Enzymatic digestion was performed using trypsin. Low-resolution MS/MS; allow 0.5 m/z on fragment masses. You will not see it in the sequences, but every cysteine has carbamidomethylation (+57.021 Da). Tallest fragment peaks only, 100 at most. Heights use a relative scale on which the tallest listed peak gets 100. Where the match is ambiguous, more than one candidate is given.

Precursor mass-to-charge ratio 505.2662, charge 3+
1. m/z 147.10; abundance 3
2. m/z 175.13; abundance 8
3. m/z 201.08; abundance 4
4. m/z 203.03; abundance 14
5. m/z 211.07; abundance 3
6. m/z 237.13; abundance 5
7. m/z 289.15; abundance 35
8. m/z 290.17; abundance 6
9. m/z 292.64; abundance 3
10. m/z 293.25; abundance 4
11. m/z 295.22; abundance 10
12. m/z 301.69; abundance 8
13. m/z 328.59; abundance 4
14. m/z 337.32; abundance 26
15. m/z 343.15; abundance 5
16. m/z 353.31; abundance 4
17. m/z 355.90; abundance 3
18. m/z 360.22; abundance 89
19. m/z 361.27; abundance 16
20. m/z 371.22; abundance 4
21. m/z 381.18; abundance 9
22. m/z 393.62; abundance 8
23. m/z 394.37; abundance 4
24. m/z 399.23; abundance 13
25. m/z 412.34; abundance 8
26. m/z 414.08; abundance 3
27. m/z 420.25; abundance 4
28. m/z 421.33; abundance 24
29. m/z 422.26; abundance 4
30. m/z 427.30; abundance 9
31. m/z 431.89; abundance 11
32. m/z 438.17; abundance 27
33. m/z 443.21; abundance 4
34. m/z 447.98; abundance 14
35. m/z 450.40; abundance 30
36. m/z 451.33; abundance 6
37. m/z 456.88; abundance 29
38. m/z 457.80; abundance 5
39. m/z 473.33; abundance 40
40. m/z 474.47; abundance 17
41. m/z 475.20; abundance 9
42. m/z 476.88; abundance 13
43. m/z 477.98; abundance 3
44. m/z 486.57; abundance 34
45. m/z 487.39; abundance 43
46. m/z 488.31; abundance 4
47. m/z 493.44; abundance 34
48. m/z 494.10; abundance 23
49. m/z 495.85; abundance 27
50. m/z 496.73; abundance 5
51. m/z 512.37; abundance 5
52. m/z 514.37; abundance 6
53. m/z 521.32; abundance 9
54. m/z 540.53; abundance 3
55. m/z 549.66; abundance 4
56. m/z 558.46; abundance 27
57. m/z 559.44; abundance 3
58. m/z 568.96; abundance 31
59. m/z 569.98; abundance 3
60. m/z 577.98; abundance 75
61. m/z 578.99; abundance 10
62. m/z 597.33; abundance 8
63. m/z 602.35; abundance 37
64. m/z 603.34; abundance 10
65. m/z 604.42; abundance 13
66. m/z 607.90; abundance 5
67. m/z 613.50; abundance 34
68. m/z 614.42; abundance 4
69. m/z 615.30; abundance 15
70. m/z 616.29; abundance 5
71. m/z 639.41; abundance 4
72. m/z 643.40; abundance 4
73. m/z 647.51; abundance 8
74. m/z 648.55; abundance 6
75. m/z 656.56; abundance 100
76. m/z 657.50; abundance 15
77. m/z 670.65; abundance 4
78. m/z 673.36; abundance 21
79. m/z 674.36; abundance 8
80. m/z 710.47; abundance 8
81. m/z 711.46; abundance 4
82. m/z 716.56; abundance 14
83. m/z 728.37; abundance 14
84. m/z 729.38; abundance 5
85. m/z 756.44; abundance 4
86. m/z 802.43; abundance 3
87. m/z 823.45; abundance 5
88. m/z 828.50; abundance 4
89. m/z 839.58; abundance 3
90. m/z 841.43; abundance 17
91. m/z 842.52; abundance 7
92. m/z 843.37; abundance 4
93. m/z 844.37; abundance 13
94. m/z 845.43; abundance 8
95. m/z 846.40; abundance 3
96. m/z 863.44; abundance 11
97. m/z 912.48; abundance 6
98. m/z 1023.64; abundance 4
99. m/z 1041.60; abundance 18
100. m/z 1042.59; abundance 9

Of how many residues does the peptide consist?
Residues: 14.

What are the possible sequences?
{"DSPVSELLAELANR": 0.99}

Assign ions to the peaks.
y1 at 175.13 | y2 at 289.15 | y3 at 360.22 | y4 at 473.33 | y5 at 602.35 | y6 at 673.36 | y6++ at 337.32 | y8++ at 450.40 | y10++ at 558.46 | y11++ at 607.90 | y12++ at 656.56 | b2 at 203.03 | b4 at 399.23 | b6 at 615.30 | b7 at 728.37 | b8 at 841.43 | b8++ at 421.33 | b9 at 912.48 | b9++ at 456.88 | b10 at 1041.60 | b10++ at 521.32 | b11++ at 577.98 | b12++ at 613.50 | y3-NH3 at 343.15 | b4-H2O at 381.18 | b8-H2O at 823.45 | b9-H2O++ at 447.98 | b11-H2O++ at 568.96 | b12-H2O++ at 604.42 | y3 isotope at 361.27 | y4 isotope at 474.47 | y5 isotope at 603.34 | b6 isotope at 616.29 | y6 isotope at 674.36 | b7 isotope at 729.38 | b8 isotope at 842.52 | b10 isotope at 1042.59

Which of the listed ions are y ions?
y1, y2, y3, y4, y5, y6, y8, y10, y11 and y12.

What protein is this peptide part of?
ubiquitinyl hydrolase 1 (CHLRE_07g336200v5, A0A2K3DKA3), residues 952 to 965.

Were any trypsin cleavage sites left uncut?
Count: 0.

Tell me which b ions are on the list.
b2, b4, b6, b7, b8, b9, b10, b11 and b12.